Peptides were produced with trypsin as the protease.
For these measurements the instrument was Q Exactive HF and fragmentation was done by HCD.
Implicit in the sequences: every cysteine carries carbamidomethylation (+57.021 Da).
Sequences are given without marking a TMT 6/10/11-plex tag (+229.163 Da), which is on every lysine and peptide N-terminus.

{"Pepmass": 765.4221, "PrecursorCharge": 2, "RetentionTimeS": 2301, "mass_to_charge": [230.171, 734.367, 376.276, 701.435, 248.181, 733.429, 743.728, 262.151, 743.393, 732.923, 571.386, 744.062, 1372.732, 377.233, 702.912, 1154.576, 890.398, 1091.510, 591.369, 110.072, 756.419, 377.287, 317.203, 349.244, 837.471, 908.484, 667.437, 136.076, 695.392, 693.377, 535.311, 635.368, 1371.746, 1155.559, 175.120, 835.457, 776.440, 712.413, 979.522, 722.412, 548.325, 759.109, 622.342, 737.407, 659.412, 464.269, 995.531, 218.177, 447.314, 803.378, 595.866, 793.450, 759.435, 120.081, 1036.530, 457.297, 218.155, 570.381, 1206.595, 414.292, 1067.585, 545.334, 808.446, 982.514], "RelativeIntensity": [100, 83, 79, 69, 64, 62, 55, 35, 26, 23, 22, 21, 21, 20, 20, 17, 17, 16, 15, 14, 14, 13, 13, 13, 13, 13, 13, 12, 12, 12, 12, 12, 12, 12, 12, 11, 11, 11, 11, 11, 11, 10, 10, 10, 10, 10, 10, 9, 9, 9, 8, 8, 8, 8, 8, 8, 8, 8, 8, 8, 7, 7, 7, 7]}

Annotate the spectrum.
- y1 +K, 376.276
- y3 +GD, 548.325
- y4 +F, 695.392
- y6 +AA, 837.471
- y8 +SA, 995.531
- b1 +S, 317.203
- b2 +F, 464.269
- b3 +A, 535.311
- b4 +S, 622.342
- b5 +A, 693.377
- b7 +AA, 835.457
- b8 +F, 982.514
- b10 +GD, 1154.576
- p-H2O^2, 756.419
- imm(F), 120.081
- tag ion, 230.171

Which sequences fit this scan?
  SFASAAAFGDK - high

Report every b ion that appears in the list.
b1, b2, b3, b4, b5, b7, b8 and b10.